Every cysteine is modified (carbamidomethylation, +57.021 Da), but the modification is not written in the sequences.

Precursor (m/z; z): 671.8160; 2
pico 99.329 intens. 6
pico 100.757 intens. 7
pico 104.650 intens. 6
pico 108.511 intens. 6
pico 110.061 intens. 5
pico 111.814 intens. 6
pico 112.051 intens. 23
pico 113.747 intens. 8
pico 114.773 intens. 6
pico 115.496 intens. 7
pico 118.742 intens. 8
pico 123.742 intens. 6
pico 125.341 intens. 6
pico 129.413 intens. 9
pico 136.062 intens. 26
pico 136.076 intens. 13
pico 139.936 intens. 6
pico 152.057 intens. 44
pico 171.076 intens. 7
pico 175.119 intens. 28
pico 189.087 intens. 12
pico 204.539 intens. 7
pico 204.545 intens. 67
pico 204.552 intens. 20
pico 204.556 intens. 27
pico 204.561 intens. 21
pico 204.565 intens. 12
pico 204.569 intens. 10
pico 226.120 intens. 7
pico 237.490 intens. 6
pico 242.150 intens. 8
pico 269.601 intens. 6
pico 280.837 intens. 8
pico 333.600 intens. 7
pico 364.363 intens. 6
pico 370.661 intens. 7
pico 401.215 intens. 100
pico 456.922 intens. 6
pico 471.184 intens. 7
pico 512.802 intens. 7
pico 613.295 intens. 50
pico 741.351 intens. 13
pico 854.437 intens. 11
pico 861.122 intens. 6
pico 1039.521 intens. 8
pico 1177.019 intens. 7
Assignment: TSDGQLQPDPER
How sure: firm
Modifications: none
Calculated monoisotopic mass: 1341.6161 Da
Error: +1.0 ppm
Bond coverage: 7 of 11
Neutral mass: 1341.617 Da
Order not fixed by the main ion series: T1-S2, G4-Q5, P8-D9, P10-E11
Matched peaks: 175.12 = y1; 401.22 = y3; 613.30 = y5; 741.35 = y6; 854.44 = y7; 1039.52 = y9; 189.09 = b2; 171.08 = b2-H2O; 471.18 = b5-H2O

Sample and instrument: Protease: trypsin. Instrument for these spectra: Q Exactive.